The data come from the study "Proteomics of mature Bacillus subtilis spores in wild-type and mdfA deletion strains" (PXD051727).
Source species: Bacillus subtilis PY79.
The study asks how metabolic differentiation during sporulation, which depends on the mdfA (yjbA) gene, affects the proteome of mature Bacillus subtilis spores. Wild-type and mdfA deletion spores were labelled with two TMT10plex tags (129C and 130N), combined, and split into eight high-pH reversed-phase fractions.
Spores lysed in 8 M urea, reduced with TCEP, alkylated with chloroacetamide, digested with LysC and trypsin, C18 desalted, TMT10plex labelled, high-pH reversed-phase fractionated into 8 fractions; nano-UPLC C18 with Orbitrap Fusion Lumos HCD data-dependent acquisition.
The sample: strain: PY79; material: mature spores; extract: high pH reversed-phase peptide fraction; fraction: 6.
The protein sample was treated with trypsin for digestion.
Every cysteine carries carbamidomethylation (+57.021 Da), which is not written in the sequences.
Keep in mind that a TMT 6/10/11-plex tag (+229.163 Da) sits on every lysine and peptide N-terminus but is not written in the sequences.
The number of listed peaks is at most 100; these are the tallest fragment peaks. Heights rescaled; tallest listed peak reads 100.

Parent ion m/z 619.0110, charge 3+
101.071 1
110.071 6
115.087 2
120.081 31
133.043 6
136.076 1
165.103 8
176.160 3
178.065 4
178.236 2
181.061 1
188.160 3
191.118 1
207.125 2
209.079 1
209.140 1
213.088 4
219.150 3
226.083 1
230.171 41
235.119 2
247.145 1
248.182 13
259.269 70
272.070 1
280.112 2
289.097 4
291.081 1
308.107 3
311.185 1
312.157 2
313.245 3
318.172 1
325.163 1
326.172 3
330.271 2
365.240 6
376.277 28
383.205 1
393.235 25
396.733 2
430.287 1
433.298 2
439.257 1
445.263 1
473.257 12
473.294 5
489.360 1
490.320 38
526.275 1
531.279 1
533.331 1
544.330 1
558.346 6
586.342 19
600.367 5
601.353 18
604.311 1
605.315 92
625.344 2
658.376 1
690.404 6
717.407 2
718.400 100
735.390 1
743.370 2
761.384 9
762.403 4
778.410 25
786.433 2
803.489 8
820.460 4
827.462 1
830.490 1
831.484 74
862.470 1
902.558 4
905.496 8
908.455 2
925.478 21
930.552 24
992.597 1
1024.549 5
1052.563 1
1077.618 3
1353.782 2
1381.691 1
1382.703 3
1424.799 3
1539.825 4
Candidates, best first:
  YPDIIVFCQNK: 99%
Modified residues: only the fixed ones
Precursor mass error: -0.2 ppm
Bonds covered: 8 of 10
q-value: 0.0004
Protein's organism: Bacillus subtilis
Residues the ladder does not order: P2-D3, C8-Q9
Interpreted peaks:
101.07 imm(Q)
120.08 imm(F)
133.04 imm(C(cam))
136.08 imm(Y)
213.09 int PD
219.15 int VF-CO
230.17 whole tag
247.15 int VF
280.11 int FC-CO
289.10 int CQ
308.11 int FC
326.17 int PDI
365.24 a1
376.28 y1
393.24 b1
439.26 int PDII
473.29 y2-NH3
490.32 y2
600.37 y3-H2O
601.35 y3-NH3
605.32 b3
690.40 a4
718.40 b4
761.38 y4-NH3
778.41 y4
803.49 a5
831.48 b5
902.56 a6
908.46 y5-NH3
925.48 y5
930.55 b6
1024.55 y6
1077.62 b7